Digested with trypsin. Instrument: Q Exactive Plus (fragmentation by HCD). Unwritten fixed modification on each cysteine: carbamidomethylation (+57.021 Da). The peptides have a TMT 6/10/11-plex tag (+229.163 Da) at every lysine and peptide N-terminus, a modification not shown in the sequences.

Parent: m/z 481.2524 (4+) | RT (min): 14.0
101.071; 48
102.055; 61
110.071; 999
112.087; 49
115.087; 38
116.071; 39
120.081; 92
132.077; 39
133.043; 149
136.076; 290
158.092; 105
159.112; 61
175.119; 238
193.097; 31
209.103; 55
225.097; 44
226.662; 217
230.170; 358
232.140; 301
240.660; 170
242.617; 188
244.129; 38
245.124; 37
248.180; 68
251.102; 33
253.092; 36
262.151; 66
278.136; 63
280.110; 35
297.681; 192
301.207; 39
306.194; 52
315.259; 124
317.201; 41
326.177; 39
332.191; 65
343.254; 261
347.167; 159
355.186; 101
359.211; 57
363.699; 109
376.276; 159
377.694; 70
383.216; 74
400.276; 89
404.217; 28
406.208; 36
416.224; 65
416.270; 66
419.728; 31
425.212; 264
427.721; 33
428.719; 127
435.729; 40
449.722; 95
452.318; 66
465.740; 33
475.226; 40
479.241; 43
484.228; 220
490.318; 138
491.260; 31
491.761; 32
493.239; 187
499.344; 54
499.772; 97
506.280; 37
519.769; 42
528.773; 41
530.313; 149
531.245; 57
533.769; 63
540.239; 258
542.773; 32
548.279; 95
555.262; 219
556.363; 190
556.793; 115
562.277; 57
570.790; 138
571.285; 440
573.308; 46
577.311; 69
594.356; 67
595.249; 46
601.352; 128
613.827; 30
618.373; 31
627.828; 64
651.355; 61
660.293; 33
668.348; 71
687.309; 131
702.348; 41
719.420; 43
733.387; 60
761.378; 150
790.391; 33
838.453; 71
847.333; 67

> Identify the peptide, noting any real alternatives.
SVNACHSVGLLAHDGR
Est. probability: 99%

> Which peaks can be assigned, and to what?
imm H at 110.07 | imm R-NH3 at 112.09 | imm C(cam) at 133.04 | y1-NH3 at 158.09 | y1 at 175.12 | cleaved tag at 230.17 | y2 at 232.14 | y4²⁺ at 242.62 | int SVG at 244.13 | y5²⁺ at 278.14 | b1 at 317.20 | y3 at 347.17 | b2 at 416.27 | y8²⁺ at 419.73 | b6²⁺ at 449.72 | y4 at 484.23 | b7²⁺ at 493.24 | b3 at 530.31 | b8-H2O²⁺ at 533.77 | b8²⁺ at 542.77 | y5 at 555.26 | b9-H2O²⁺ at 562.28 | b9²⁺ at 571.29 | b4 at 601.35 | b10²⁺ at 627.83 | y6 at 668.35 | a5 at 733.39 | b5 at 761.38 | y8 at 838.45

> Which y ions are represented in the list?
y1, y2, y3, y4, y5, y6 and y8.

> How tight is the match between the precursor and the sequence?
A theoretical m/z of 481.2521 puts the error at +0.7 ppm.

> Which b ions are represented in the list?
b1, b2, b3, b4, b5, b6, b7, b8, b9 and b10.

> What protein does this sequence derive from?
Cytochrome c oxidase assembly factor 7 (COA7, A0A8V1A5Q3), residues 198 to 213.